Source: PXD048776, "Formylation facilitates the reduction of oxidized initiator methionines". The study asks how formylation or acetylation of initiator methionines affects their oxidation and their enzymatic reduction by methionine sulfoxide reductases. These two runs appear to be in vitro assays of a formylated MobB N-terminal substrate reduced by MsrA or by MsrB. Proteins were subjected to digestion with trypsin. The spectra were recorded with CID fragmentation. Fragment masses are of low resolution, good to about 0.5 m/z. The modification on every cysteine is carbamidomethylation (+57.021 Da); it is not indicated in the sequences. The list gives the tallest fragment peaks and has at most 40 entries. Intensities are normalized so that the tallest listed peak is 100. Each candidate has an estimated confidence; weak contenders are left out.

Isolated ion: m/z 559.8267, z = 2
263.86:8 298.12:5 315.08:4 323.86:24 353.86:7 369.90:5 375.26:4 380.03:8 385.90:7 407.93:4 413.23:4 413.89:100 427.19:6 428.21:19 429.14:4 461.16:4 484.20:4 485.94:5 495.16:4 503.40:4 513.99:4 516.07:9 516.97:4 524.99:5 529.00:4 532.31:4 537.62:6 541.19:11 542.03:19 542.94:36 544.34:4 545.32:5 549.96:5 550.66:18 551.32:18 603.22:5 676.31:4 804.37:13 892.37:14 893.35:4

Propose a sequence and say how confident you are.
LLAW(+31.99)LETLK
Probability: 85%
Runners-up: something else, probability 15%

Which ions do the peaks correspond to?
y5+ = 603.22 | y7+ = 892.37 | y8++ = 503.40 | b3+ = 298.12 | b4+ = 516.07 | y6-NH3+ = 804.37 | parent-H2O++ = 550.66 | b4+ isotope = 516.97 | y7+ isotope = 893.35

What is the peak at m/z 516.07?
Peak m/z 516.07 -> b4+: the first 4 residues (LLAW), charge 1+.

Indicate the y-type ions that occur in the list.
y5, y7 and y8.

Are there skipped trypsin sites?
Missed cleavages: none.